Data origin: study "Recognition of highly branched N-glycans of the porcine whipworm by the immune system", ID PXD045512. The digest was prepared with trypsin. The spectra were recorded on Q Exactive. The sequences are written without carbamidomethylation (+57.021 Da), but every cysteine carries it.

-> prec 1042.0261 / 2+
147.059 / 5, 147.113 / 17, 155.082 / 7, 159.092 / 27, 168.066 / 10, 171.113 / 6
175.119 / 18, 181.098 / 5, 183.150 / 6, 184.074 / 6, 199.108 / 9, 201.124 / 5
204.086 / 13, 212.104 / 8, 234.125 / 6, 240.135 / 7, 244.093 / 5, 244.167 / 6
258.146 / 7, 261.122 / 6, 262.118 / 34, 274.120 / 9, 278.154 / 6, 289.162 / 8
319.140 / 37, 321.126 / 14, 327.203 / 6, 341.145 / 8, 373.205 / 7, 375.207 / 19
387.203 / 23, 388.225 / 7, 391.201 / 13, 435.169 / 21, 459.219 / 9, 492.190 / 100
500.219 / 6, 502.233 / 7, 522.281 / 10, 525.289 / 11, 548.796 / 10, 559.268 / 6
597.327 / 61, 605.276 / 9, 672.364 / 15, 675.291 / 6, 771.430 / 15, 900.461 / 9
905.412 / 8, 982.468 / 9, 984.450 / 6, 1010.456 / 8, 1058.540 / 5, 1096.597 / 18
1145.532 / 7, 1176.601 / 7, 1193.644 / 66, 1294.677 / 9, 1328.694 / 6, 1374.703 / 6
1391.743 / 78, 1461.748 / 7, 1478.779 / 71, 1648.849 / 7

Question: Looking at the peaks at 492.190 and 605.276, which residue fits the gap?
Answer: The separation is 113.086, consistent with leucine or isoleucine (L/I) at residue mass 113.084.

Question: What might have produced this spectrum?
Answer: [Acetyl]-MFNGISPTPPVEVFHVNR
Reliability: very strong

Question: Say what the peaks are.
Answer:
m/z 492.190: b4+
m/z 1391.743: y12+
m/z 1478.779: y13+
m/z 1193.644: y10+
m/z 597.327: y10++
m/z 319.140: int FNG
m/z 262.118: int FN
m/z 435.169: b3+
m/z 175.119: y1+
m/z 1096.597: y9+
m/z 771.430: y6+
m/z 672.364: y5+
m/z 321.126: b2+
m/z 525.289: y4+
m/z 548.796: y9++
m/z 1294.677: y11+
m/z 900.461: y7+
m/z 605.276: b5+
m/z 199.108: int PT
m/z 289.162: y2+
m/z 1461.748: y13-NH3+
m/z 1176.601: y10-NH3+
m/z 240.135: int GIS-H2O
m/z 258.146: int GIS
m/z 388.225: y3+
m/z 1374.703: y12-NH3+
m/z 675.291: b6-NH3+
m/z 234.125: int FN-CO
m/z 171.113: int GI
m/z 201.124: int IS
m/z 181.098: int PT-H2O

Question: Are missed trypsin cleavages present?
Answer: Missed cleavages: none.

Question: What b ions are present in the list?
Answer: b2, b3, b4 and b5.